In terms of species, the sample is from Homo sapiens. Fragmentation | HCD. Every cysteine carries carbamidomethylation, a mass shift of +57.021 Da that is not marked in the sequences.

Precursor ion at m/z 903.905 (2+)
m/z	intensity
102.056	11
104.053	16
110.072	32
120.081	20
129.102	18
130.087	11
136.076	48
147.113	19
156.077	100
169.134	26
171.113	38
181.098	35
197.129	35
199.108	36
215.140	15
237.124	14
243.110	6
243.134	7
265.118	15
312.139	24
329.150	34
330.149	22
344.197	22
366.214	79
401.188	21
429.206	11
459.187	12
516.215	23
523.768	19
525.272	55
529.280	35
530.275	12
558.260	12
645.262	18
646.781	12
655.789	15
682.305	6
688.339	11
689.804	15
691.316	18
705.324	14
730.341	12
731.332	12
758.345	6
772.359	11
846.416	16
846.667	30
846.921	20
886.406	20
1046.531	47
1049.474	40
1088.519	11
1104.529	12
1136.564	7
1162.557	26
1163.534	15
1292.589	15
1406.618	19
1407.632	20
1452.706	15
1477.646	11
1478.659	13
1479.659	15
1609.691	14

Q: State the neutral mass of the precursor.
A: A neutral mass of 1805.795 Da follows from (m/z − 1.00728) × 2.

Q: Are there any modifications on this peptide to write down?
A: None.

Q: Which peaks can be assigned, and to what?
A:
  156.08 y1
  366.21 y3
  529.28 y4
  772.36 y6
  886.41 y7
  1049.47 y8
  1162.56 y9
  1406.62 y11
  1477.65 y12
  199.11 b2
  330.15 b3
  401.19 b4
  516.22 b5
  645.26 b6
  758.35 b7
  730.34 y12-H2O^2+
  181.10 b2-H2O
  312.14 b3-H2O
  171.11 a2
  215.14 internal EL-CO
  243.11 internal NQ
  243.13 internal EL
  102.06 E immonium
  104.05 M immonium
  110.07 H immonium
  136.08 Y immonium
  1407.63 y11 M+1
  1478.66 y12 M+1
  1479.66 y12 M+2

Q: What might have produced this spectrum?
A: PTMADELYNQDYPIH - near certain

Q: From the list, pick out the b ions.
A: b2, b3, b4, b5, b6 and b7.

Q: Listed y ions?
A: y1, y3, y4, y6, y7, y8, y9, y11 and y12.